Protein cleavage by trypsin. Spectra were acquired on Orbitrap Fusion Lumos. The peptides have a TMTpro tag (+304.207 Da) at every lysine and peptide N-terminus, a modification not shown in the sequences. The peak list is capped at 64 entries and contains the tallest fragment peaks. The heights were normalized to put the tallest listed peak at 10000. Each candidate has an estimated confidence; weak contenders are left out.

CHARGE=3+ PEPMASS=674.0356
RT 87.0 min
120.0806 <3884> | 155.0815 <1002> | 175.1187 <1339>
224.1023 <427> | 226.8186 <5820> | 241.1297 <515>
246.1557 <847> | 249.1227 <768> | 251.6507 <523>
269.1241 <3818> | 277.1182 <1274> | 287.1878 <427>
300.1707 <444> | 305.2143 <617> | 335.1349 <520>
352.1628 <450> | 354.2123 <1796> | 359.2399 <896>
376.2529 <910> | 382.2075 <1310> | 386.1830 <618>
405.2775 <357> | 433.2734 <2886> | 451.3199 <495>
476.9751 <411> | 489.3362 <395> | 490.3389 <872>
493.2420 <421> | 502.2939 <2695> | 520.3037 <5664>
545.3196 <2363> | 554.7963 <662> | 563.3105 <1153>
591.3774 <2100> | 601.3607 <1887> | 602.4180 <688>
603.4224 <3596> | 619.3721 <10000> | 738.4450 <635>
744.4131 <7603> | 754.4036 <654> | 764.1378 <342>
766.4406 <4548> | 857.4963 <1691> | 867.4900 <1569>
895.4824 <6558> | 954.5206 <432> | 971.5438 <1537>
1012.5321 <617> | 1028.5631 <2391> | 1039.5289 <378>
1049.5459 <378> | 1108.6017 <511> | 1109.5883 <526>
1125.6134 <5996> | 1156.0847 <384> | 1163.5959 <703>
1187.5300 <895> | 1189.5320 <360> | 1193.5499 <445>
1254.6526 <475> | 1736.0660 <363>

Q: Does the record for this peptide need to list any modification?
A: Modifications to report: none.

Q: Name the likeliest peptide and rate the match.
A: QSVFEPGNIAQWIAR (99%)

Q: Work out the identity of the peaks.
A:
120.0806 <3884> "immonium F" | 155.0815 <1002> "PG internal" | 175.1187 <1339> "y1"
224.1023 <427> "?" | 226.8186 <5820> "?" | 241.1297 <515> "?"
246.1557 <847> "y2" | 249.1227 <768> "FE-CO internal" | 251.6507 <523> "?"
269.1241 <3818> "PGN internal" | 277.1182 <1274> "FE internal" | 287.1878 <427> "?"
300.1707 <444> "WI internal" | 305.2143 <617> "whole tag" | 335.1349 <520> "?"
352.1628 <450> "?" | 354.2123 <1796> "?" | 359.2399 <896> "y3"
376.2529 <910> "?" | 382.2075 <1310> "PGNI internal" | 386.1830 <618> "AQW internal"
405.2775 <357> "a1" | 433.2734 <2886> "b1" | 451.3199 <495> "?"
476.9751 <411> "?" | 489.3362 <395> "?" | 490.3389 <872> "?"
493.2420 <421> "?" | 502.2939 <2695> "b2-H2O" | 520.3037 <5664> "b2"
545.3196 <2363> "y4" | 554.7963 <662> "y10-NH3++" | 563.3105 <1153> "y10++"
591.3774 <2100> "a3" | 601.3607 <1887> "b3-H2O" | 602.4180 <688> "?"
603.4224 <3596> "?" | 619.3721 <10000> "b3" | 738.4450 <635> "a4"
744.4131 <7603> "y6" | 754.4036 <654> "?" | 764.1378 <342> "?"
766.4406 <4548> "b4" | 857.4963 <1691> "y7" | 867.4900 <1569> "a5"
895.4824 <6558> "b5" | 954.5206 <432> "y8-NH3" | 971.5438 <1537> "y8"
1012.5321 <617> "?" | 1028.5631 <2391> "y9" | 1039.5289 <378> "?"
1049.5459 <378> "?" | 1108.6017 <511> "?" | 1109.5883 <526> "?"
1125.6134 <5996> "y10" | 1156.0847 <384> "?" | 1163.5959 <703> "b8"
1187.5300 <895> "?" | 1189.5320 <360> "?" | 1193.5499 <445> "?"
1254.6526 <475> "y11" | 1736.0660 <363> "?"

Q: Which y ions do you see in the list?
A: y1, y2, y3, y4, y6, y7, y8, y9, y10 and y11.

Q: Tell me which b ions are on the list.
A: b1, b2, b3, b4, b5 and b8.

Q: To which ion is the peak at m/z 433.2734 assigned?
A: The annotation at m/z 433.2734 is b1, which stands for the first residue (Q), charge 1+.